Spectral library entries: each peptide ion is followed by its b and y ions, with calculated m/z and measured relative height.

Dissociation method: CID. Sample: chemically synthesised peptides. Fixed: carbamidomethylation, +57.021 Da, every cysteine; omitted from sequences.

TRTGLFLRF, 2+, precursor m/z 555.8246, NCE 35
166.086 10 y1
258.156 10 b2
265.158 4 b5++
322.187 7 y2
338.692 1 b6++
359.204 3 b3
376.726 2 y6++
395.235 4 b7++
416.225 6 b4
427.250 3 y7++
435.271 12 y3
473.285 100 b8++
505.301 13 y8++
529.309 24 b5
582.340 18 y4
676.378 33 b6
695.424 7 y5
752.445 25 y6
789.462 33 b7
853.493 58 y7
945.563 11 b8

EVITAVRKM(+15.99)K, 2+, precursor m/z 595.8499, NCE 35
229.118 25 b2
294.148 19 y2
425.252 31 y7++
481.794 100 y8++
514.287 25 b5
522.797 81 b9++
531.329 31 y9++
578.344 94 y4
613.356 12 b6
677.413 31 y5
748.450 38 y6
769.457 19 b7
849.497 75 y7
897.552 44 b8
962.582 56 y8
1044.587 12 b9
1061.650 6 y9

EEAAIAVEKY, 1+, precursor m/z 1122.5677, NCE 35
330.130 13 b3
401.167 15 b4
439.219 25 y3
514.251 26 b5
538.287 52 y4
585.288 75 b6
609.324 98 y5
684.356 100 b7
722.408 42 y6
793.445 25 y7
813.399 90 b8
864.483 73 y8
941.494 35 b9
993.525 19 y9

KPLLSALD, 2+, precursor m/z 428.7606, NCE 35
134.045 22 y1
226.155 6 b2
226.665 2 b4++
247.129 15 y2
305.700 2 b6++
318.166 3 y3
339.239 6 b3
362.242 25 b7++
405.198 21 y4
452.323 25 b4
518.282 4 y5
539.355 7 b5
610.392 49 b6
631.366 5 y6
723.476 100 b7

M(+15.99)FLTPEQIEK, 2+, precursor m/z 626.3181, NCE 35
276.155 3 y2
295.111 27 b2
372.200 2 y6++
389.239 3 y3
408.195 48 b3
479.266 3 y8++
509.243 35 b4
517.298 3 y4
606.296 3 b5
646.341 3 y5
735.338 2 b6
743.393 87 y6
844.441 100 y7
863.397 2 b7
957.525 44 y8
976.481 5 b8
1104.594 3 y9
1105.523 6 b9

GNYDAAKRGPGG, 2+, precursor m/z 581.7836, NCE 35
172.072 5 b2
230.114 17 y3
286.169 3 y6++
287.135 27 y4
321.688 6 y7++
335.135 8 b3
357.206 49 y8++
360.669 8 b7++
414.720 47 y9++
438.720 5 b8++
443.236 53 y5
450.162 10 b4
467.230 9 b9++
496.251 100 y10++
515.757 11 b10++
521.199 17 b5
544.268 45 b11++
553.273 46 y11++
571.331 40 y6
592.236 5 b6
642.368 61 y7
713.405 80 y8
720.331 4 b7
828.432 58 y9
876.432 84 b8
933.454 26 b9
991.496 14 y10

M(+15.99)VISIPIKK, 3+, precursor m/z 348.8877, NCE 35
243.176 85 y4++
247.111 19 b2
343.234 33 y6++
360.195 11 b3
388.292 7 y3
399.776 100 y7++
447.227 19 b4
449.310 19 y8++
485.345 52 y4

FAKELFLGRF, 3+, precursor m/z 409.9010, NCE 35
166.086 8 y1
190.108 1 y3++
219.113 28 b2
246.650 55 y4++
295.171 18 b5++
320.184 22 y5++
322.187 7 y2
347.208 4 b3
368.705 54 b6++
376.726 4 y6++
379.209 100 y3
425.247 20 b7++
453.758 1 b8++
476.250 4 b4
492.293 80 y4
505.295 16 y8++
531.808 4 b9++
540.814 9 y9++
589.334 19 b5
639.361 7 y5
736.403 34 b6

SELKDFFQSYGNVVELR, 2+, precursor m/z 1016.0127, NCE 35
288.203 4 y2
330.166 3 b3
417.246 13 y3
458.261 3 b4
516.314 18 y4
573.288 19 b5
615.382 10 y5
651.804 5 b11++
720.356 15 b6
729.425 12 y6
786.447 58 y7
787.386 16 y13++
807.894 1 b14++
851.433 28 y14++
867.425 20 b7
872.415 2 b15++
907.975 100 y15++
949.510 45 y8
972.497 3 y16++
995.483 18 b8
1036.542 94 y9
1082.515 9 b9
1164.601 69 y10
1245.579 12 b10
1302.600 4 b11
1311.669 71 y11
1416.643 5 b12
1458.738 50 y12
1515.711 11 b13
1573.765 63 y13
1614.780 11 b14
1701.859 3 y14
1743.822 10 b15
1856.906 7 b16

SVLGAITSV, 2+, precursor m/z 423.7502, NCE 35
187.108 5 b2
205.118 19 y2
300.192 12 b3
306.166 72 y3
357.213 2 b4
541.334 100 b6
547.309 22 y6
642.382 28 b7
660.393 5 y7
729.414 32 b8

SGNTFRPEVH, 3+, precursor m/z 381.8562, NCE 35
145.061 14 b2
156.077 5 y1
241.124 3 y4++
255.145 7 y2
259.104 2 b3
319.174 4 y5++
332.164 4 b6++
360.151 5 b4
392.709 20 y6++
443.233 49 y7++
445.212 3 b8++
481.241 8 y4
494.746 2 b9++
500.254 100 y8++
528.765 43 y9++